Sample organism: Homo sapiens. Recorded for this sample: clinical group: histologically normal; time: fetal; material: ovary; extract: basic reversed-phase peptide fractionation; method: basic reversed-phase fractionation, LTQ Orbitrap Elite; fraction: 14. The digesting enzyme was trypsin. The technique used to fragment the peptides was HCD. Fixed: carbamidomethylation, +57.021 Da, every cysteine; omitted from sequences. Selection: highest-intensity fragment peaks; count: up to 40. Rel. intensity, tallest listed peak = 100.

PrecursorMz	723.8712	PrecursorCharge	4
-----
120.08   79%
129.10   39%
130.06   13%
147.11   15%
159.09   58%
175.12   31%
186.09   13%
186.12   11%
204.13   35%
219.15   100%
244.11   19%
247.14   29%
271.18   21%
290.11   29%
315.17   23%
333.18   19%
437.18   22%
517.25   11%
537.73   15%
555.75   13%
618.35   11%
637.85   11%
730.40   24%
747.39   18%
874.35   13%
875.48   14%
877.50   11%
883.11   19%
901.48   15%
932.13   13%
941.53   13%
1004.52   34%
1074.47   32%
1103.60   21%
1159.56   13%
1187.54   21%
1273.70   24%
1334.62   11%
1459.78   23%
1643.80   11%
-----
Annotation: imm(F) = 120.08, y1-H2O = 129.10, y1 = 147.11, imm(W) = 159.09, internal-GQ = 186.09, y2-H2O = 186.12, y2 = 204.13, a2 = 219.15, internal-WG = 244.11, b2 = 247.14, y3-H2O = 315.17, y3 = 333.18, internal-SICR = 517.25, y6 = 618.35, y13++ = 730.40, y7 = 747.39, y8 = 875.48, y9 = 1004.52, y10 = 1103.60, y12 = 1273.70, y13 = 1459.78
Peptide matches:
* VFSICRGEGEGQIWGLVEKETAIEGK (prob. 90%)
PTMs: only the fixed ones | Chemical formula: C127H202N34O41S | Monoisotopic mass: 2891.4487 Da | Error: +2.4 ppm | Observed mass: 2891.456 Da | Residues the ladder does not order: V1-F2, S3-I13, G15-L16, T21-I23